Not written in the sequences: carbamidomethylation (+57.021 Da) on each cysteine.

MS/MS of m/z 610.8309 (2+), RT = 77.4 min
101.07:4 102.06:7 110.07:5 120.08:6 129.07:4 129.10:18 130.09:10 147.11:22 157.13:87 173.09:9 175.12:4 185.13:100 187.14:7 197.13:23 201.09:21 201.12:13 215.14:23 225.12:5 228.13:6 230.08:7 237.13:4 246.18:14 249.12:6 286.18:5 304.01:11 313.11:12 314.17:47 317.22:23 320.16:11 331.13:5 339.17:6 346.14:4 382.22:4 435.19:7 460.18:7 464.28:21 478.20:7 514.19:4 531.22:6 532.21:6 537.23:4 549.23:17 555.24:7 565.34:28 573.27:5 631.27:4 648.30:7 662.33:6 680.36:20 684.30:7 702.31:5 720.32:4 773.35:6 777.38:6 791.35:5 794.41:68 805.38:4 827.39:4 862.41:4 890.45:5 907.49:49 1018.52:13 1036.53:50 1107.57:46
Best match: IAEINDTFAVK
Estimated probability: 99%
Formula: C55H89N13O18 | Intensity explained: 76% | From protein: 2,3,4,5-tetrahydropyridine-2,6-dicarboxylate N-succinyltransferase (dapD, A0AAI8MPJ1) | Location: 349-359 | Precursor neutral mass: 1219.647 Da
Peak assignments:
E immonium: 102.06
F immonium: 120.08
y1-H2O: 129.10
y1-NH3: 130.09
y1: 147.11
a2: 157.13
int AE-CO: 173.09
b2: 185.13
int AE: 201.09
int IN: 228.13
int ND: 230.08
y2: 246.18
int TF: 249.12
a3: 286.18
int NDT-H2O: 313.11
b3: 314.17
y3: 317.22
int TFA: 320.16
int NDT: 331.13
int DTFA: 435.19
y4: 464.28
int NDTF: 478.20
y5: 565.34
y6: 680.36
y7-NH3: 777.38
y7: 794.41
y8: 907.49
y9-H2O: 1018.52
y9: 1036.53
y10: 1107.57

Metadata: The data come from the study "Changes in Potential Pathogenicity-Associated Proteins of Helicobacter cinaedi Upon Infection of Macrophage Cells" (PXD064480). Species: Helicobacter cinaedi CCUG 18818 = ATCC BAA-847. Sample conditions: strain: ATCC BAA-847. Proteins were subjected to digestion with trypsin. Instrument used: Q Exactive HF.